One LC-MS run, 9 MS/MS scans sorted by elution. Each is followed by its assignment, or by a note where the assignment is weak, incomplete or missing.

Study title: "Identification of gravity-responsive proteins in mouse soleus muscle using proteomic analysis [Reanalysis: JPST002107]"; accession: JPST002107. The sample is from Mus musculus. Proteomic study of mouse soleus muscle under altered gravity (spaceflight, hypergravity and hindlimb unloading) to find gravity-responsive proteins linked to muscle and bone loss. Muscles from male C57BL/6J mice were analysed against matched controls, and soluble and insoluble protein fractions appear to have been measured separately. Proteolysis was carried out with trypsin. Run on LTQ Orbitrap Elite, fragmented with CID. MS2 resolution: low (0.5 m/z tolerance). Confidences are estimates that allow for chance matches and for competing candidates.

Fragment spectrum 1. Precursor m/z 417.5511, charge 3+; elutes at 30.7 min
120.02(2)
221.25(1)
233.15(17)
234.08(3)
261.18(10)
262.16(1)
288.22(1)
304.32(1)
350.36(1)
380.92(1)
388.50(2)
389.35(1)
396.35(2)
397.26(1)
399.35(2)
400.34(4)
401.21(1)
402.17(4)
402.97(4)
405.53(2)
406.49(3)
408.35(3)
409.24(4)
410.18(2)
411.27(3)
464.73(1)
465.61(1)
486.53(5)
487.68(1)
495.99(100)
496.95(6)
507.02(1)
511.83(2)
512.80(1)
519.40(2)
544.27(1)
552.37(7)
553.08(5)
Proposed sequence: FLGDEE(cam)TVRK
Confidence: unlikely, 35%
Close rivals: FLGD(cam)EETVRK, unlikely, 15%; FLGDE(cam)ETVRK, unlikely, 15%
Fragment matches (best match): 402.17 -> y3, 495.99 -> y8^2, 552.37 -> y9^2, 261.18 -> b2, 233.15 -> a2

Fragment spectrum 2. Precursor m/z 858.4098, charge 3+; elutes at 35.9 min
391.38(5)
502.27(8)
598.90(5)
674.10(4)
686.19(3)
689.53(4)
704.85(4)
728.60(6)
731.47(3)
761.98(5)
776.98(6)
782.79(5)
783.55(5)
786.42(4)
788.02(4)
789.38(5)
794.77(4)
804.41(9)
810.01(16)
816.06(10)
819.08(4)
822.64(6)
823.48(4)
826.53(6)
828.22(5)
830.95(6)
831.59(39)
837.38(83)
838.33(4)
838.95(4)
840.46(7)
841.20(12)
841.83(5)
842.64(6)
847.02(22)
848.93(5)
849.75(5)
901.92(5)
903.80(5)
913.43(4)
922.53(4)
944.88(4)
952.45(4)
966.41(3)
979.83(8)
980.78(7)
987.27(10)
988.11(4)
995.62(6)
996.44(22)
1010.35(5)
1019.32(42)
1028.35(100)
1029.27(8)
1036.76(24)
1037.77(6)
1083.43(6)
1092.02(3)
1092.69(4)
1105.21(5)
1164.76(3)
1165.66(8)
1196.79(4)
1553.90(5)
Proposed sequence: LNYKPQEEYPDLSKHNN(deam)HM(ox)AK
Confidence: likely, 65%
Close rivals: LNYKPQEEYPDLSKHN(deam)NHM(ox)AK, unlikely, 30%
Species: Mus musculus
Fragment matches (best match): 996.44 -> y8, 1083.43 -> y9, 598.90 -> y10^2, 704.85 -> y12^2, 1028.35 -> y17^2, 1092.02 -> y18^2, 391.38 -> b3, 1165.66 -> b9, 689.53 -> b11^2, 789.38 -> b13^2, 1036.76 -> b17^2, 1105.21 -> b18^2, 810.01 -> b20^3, 1019.32 -> y17-18^2 or y17-17^2

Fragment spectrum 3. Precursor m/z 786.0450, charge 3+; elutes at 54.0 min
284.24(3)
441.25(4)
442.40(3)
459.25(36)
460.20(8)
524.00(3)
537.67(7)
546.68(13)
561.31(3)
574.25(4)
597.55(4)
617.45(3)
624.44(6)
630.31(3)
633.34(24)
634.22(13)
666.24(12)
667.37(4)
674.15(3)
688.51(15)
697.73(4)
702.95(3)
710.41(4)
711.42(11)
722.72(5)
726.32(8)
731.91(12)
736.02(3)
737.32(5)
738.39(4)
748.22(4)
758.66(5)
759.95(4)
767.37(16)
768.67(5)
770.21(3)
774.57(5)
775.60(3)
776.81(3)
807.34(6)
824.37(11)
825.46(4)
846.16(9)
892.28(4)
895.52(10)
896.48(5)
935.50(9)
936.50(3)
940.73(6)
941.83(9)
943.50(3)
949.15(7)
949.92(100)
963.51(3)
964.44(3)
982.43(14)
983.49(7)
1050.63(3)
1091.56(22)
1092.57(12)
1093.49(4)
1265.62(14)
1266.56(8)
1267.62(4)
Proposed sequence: (cam)-DIKHDPSLQPWSASYDPGSAK
Confidence: unlikely, 20%
Close rivals: D(cam)IKHDPSLQPWSASYDPGSAK, unlikely, 5%; DIKH(cam)DPSLQPWSASYDPGSAK, unlikely, 5%
Fragment matches (best match): 459.25 -> y5, 574.25 -> y6, 737.32 -> y7, 824.37 -> y8, 895.52 -> y9, 982.43 -> y10, 1265.62 -> y12, 633.34 -> y12^2, 846.16 -> y16^2, 666.24 -> b5, 963.51 -> b8, 1091.56 -> b9, 546.68 -> b9^2, 767.37 -> b13^2, 949.92 -> b16^2, 441.25 -> y5-18, 807.34 -> y8-17, 964.44 -> y10-18, 935.50 -> a8, 460.20 -> y5 iso1, 667.37 -> b5 iso1, 825.46 -> y8 iso1, 896.48 -> y9 iso1, 983.49 -> y10 iso1, 1266.56 -> y12 iso1

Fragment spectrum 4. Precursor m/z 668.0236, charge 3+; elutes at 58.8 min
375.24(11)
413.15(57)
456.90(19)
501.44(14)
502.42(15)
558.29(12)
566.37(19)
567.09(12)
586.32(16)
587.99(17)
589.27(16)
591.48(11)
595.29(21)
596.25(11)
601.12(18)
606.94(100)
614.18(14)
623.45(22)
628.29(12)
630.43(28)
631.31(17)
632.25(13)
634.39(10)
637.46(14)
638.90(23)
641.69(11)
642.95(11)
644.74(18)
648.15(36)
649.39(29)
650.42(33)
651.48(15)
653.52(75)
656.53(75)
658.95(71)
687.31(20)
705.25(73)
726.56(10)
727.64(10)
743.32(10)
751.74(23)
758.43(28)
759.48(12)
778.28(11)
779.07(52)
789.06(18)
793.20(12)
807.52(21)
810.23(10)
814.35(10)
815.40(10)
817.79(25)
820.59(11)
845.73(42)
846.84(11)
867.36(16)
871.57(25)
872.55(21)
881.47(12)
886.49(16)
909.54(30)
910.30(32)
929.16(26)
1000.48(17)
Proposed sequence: none found

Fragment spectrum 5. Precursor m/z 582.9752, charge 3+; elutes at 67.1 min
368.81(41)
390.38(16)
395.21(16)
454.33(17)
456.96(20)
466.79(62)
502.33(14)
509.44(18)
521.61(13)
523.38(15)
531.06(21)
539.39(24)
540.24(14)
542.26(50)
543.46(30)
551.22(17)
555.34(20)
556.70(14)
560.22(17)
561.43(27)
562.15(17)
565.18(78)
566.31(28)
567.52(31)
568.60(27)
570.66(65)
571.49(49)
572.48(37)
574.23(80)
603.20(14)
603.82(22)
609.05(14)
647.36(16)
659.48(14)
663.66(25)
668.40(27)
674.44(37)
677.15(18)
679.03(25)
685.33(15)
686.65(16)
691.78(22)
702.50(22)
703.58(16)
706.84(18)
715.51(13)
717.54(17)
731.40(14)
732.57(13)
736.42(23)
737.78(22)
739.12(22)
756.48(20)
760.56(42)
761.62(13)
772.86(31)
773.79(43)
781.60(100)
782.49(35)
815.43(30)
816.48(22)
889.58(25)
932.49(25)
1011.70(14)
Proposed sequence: ARPEFTLPVH(cam)FYGR
Confidence: probable, 90%
Matched intensity: 29%
Fragment matches: 395.21 -> y3, 542.26 -> y4, 736.42 -> y5, 368.81 -> y5^2, 932.49 -> y7, 466.79 -> y7^2, 523.38 -> y8^2, 574.23 -> y9^2, 647.36 -> y10^2, 760.56 -> y12^2, 454.33 -> b4, 702.50 -> b6, 815.43 -> b7, 456.96 -> b8^2, 1011.70 -> b9, 677.15 -> b11^2, 685.33 -> b6-17

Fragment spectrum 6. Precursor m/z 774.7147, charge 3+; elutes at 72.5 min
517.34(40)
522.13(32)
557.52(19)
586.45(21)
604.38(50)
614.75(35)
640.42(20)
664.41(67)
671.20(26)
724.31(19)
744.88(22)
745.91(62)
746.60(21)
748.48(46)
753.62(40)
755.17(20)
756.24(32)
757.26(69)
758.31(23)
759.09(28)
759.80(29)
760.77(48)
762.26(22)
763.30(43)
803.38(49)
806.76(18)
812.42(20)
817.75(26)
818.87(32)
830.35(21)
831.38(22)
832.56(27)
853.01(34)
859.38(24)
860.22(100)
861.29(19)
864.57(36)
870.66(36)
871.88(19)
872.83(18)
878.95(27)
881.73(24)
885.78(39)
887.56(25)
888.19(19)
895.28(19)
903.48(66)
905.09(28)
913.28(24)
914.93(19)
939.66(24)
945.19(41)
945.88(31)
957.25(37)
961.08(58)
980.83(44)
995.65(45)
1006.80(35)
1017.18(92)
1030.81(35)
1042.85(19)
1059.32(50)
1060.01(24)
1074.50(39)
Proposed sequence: (cam)-RGTGGVDTAAVADVYDISNIDR
Confidence: possible, 60%
Close rivals: RGTGGVD(cam)TAAVADVYDISNIDR, unlikely, 10%
Fragment matches (best match): 517.34 -> y4, 604.38 -> y5, 832.56 -> y7, 995.65 -> y8, 522.13 -> b11^2, 557.52 -> b12^2, 614.75 -> b13^2, 664.41 -> b14^2, 745.91 -> b15^2, 803.38 -> b16^2, 860.22 -> b17^2, 903.48 -> b18^2, 1017.18 -> b20^2, 1074.50 -> b21^2

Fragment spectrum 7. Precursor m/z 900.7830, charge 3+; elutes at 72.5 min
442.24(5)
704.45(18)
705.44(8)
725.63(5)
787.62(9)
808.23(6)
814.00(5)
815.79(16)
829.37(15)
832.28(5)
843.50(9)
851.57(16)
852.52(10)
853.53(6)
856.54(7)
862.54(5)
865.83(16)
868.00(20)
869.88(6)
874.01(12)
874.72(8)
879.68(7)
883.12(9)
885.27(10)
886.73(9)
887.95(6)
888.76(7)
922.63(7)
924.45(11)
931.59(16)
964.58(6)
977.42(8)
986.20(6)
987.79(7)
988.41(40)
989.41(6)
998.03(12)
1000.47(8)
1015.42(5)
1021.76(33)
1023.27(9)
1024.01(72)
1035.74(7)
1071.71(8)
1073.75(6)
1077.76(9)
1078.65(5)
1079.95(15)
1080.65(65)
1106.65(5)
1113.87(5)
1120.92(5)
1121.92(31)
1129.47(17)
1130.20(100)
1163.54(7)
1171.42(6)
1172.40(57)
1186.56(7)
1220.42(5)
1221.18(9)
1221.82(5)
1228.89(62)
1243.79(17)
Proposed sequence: DVGGIVLANAC(cam)GPC(cam)IGQWDRK(cm)DIK
Confidence: likely, 65%
Fragment matches: 787.62 -> y12^2, 815.79 -> y13^2, 931.59 -> y15^2, 988.41 -> y16^2, 1024.01 -> y17^2, 1080.65 -> y18^2, 1130.20 -> y19^2, 1243.79 -> y22^2, 442.24 -> b5, 1163.54 -> b21^2, 1221.18 -> b22^2, 1000.47 -> y7-18, 1129.47 -> y8-17, 1071.71 -> y18-18^2

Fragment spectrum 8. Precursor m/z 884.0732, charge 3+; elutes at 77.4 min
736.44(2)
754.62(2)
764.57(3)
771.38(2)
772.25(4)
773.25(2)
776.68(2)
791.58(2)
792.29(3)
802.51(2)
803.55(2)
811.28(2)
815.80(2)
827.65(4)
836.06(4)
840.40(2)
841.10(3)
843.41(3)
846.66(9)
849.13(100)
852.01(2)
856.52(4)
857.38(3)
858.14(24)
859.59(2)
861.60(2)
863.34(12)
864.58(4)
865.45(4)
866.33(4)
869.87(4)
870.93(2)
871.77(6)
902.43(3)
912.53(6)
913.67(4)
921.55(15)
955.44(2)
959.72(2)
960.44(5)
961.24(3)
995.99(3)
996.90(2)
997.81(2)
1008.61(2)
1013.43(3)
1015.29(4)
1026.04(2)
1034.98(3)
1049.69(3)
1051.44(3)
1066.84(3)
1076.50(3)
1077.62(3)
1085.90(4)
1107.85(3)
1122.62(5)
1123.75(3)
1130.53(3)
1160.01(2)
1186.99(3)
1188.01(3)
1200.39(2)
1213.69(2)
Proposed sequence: unidentified

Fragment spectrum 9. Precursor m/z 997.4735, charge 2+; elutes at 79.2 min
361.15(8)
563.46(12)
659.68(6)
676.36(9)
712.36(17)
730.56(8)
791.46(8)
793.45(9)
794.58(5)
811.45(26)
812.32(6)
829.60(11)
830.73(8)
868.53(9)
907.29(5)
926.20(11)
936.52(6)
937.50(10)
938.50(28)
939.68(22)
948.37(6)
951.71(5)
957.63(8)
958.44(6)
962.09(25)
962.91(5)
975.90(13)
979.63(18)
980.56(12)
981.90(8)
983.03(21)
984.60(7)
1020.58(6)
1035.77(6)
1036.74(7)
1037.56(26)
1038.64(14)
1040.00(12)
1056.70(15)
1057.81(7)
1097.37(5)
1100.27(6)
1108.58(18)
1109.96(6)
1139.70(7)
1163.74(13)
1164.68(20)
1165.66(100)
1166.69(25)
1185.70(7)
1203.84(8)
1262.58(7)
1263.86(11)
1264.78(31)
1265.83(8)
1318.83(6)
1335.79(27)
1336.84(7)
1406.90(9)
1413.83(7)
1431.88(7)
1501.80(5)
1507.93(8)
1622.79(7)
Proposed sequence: GTGGVDTAAVGAVFDISN(deam)ADR
Confidence: probable, 95%
Matched intensity: 59%
Species: Mus musculus
Fragment matches: 563.46 -> y5, 676.36 -> y6, 791.46 -> y7, 938.50 -> y8, 1037.56 -> y9, 1108.58 -> y10, 1165.66 -> y11, 1264.78 -> y12, 1335.79 -> y13, 1406.90 -> y14, 1507.93 -> y15, 1622.79 -> y16, 730.56 -> b9, 829.60 -> b10, 957.63 -> b12, 1056.70 -> b13, 1203.84 -> b14, 1431.88 -> b16, 1020.58 -> y9-17, 712.36 -> b9-18, 811.45 -> b10-18, 868.53 -> b11-18, 1185.70 -> b14-18, 1413.83 -> b16-18, 1501.80 -> b17-17, 812.32 -> b10-18 iso1, 958.44 -> b12 iso1, 1057.81 -> b13 iso1, 1166.69 -> y11 iso1, 1265.83 -> y12 iso1, 1336.84 -> y13 iso1